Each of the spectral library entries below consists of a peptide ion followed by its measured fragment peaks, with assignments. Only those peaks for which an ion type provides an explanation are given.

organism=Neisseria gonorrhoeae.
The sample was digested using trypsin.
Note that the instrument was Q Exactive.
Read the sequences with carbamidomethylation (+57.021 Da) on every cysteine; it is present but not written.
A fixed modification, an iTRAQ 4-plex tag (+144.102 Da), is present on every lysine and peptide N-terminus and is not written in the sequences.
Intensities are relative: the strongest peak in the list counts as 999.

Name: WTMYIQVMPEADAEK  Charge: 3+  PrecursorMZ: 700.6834
(136.076,155) [imm(Y)]
(145.108,172) [cleaved tag]
(199.108,105) [int(PE-28)]
(227.102,130) [int(PE)]
(291.215,483) [y1]
(298.140,50) [int(PEA)]
(331.189,73) [b1]
(402.248,67) [y2-18]
(413.168,54) [int(PEAD)]
(420.260,131) [y2]
(432.235,142) [b2]
(491.296,365) [y3]
(535.282,119) [a3]
(545.268,58) [b3-18]
(563.277,500) [b3]
(606.321,147) [y4]
(677.357,308) [y5]
(698.344,250) [a4]
(726.340,999) [b4]
(788.394,50) [y6-18]
(806.396,194) [y6]
(811.434,45) [a5]
(839.422,414) [b5]
(903.454,898) [y7]
(967.481,352) [b6]
(1034.500,73) [y8]
(1066.556,69) [b7]
Reliability: almost certain

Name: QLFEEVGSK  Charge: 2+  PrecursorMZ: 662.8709
(120.081,50) [imm(F)]
(145.109,263) [cleaved tag]
(245.174,104) [a1]
(273.169,275) [b1]
(291.215,274) [y1]
(378.248,120) [y2]
(386.251,105) [b2]
(435.269,356) [y3]
(505.327,50) [a3]
(534.337,213) [y4]
(645.371,121) [y5-18]
(646.361,39) [y5-17]
(774.407,70) [y6-18]
(791.404,102) [b5]
(792.419,201) [y6]
(873.448,102) [b6-17]
(939.492,165) [y7]
(1034.544,59) [b8]
(1052.571,220) [y8]
(1324.732,999) [precursor]
Reliability: almost certain

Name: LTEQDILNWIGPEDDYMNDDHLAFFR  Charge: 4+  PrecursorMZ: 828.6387
(110.071,95) [imm(H)]
(120.081,85) [imm(F)]
(127.087,60) [int(GP-28)]
(136.076,114) [imm(Y)]
(145.109,168) [cleaved tag]
(155.082,79) [int(GP)]
(159.092,419) [imm(W)]
(175.119,98) [y1]
(227.102,54) [int(PE)]
(322.189,82) [y2]
(342.128,83) [int(PED)]
(399.150,50) [int(GPED)]
(457.159,71) [int(PEDD)]
(469.259,172) [y3]
(488.285,104) [b3]
(540.294,227) [y4]
(616.345,141) [b4]
(653.381,130) [y5]
(731.369,999) [b5]
(790.434,336) [y6]
(844.454,518) [b6]
(905.461,211) [y7]
(957.539,228) [b7]
(1020.495,145) [y8]
(1071.582,376) [b8]
(1134.539,262) [y9]
(1265.576,240) [y10]
(1428.644,64) [y11]
(1429.657,65) [y11 isotope]
(1941.822,190) [y16]
Reliability: almost certain

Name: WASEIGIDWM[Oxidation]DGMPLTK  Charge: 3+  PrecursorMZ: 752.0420
(145.108,385) [cleaved tag]
(159.092,391) [imm(W)]
(291.215,999) [y1]
(358.220,101) [y5-18^2]
(392.262,267) [y2]
(505.345,121) [y3]
(602.400,590) [y4]
(618.300,257) [b4]
(731.384,158) [b5]
(1016.523,342) [b8]
Reliability: highly likely
Also possible: WASEIGIDWMDGM[Oxidation]PLTK - less likely

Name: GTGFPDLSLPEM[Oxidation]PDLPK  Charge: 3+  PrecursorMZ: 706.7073
(120.081,236) [imm(F)]
(145.108,393) [cleaved tag]
(291.215,929) [y1]
(360.201,170) [b3]
(374.138,224) [int(PEM[Oxidation])]
(388.268,999) [y2]
(479.275,557) [a4]
(501.356,234) [y3]
(507.270,664) [b4]
(713.433,448) [y5]
(719.346,636) [b6]
(832.429,119) [b7]
(901.451,465) [b8-18]
(919.467,105) [b8]
(1022.562,146) [y8-64]
(1086.561,175) [y8]
Reliability: almost certain

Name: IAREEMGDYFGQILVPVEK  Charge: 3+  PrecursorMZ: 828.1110
(120.081,152) [imm(F)]
(136.076,132) [imm(Y)]
(145.109,159) [cleaved tag]
(169.134,42) [int(VP-28)]
(186.087,40) [int(GQ)]
(197.129,46) [int(VP)]
(291.215,416) [y1]
(402.249,72) [y2-18]
(420.259,241) [y2]
(519.327,139) [y3]
(616.380,878) [y4]
(715.450,148) [y5]
(726.393,37) [b5-17]
(743.426,53) [b5]
(819.392,34) [b13-17^2]
(1029.488,74) [b8-17]
(1046.503,999) [b8]
(1209.576,529) [b9]
(1328.636,54) [a10]
(1356.637,138) [b10]
(1413.657,287) [b11]
(1541.705,777) [b12]
Reliability: almost certain